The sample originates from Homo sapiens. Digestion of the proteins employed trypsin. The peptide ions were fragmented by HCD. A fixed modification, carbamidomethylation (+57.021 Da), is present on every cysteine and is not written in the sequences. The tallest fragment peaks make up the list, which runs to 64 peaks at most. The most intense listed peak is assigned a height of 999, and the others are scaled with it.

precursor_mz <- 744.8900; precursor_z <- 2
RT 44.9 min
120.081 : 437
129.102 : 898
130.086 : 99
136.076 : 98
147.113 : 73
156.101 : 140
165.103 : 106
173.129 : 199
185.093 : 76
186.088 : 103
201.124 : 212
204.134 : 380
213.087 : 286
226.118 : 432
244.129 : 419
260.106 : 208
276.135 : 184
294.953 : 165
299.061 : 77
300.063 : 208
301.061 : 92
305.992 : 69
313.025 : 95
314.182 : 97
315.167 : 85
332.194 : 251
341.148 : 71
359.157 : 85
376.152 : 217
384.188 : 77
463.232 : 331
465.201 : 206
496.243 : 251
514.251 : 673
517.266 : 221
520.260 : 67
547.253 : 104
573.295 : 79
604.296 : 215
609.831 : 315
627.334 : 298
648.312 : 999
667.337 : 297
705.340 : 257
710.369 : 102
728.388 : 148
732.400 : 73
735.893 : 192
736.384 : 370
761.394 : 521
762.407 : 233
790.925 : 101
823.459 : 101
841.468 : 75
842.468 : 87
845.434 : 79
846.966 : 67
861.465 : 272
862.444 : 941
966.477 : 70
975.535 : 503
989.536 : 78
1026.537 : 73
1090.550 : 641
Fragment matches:
147.113 y1+
204.134 y2+
332.194 y3+
463.232 y4+
648.312 y6+
761.394 y7+
862.444 y8+
975.535 y9+
1090.550 y10+
609.831 y11++
667.337 y12++
156.101 b1+
514.251 b4+
627.334 b5+
728.388 b6+
841.468 b7+
1026.537 b9+
129.102 y1-H2O+
130.086 y1-NH3+
314.182 y3-H2O+
315.167 y3-NH3+
845.434 y8-NH3+
496.243 b4-H2O+
710.369 b6-H2O+
823.459 b7-H2O+
735.893 precursor-H2O++
736.384 precursor-NH3++
186.088 internal GQ
244.129 internal DK
260.106 internal QM
359.157 internal DKD
First choice: [Acetyl]-LDKDLTIGQMQGK
Certainty: near certain, 99%
Calculated mass: 1487.7654 Da
Backbone bonds with an ion: 11 of 12
Protein's organism: Homo sapiens
Neutral mass: 1487.765 Da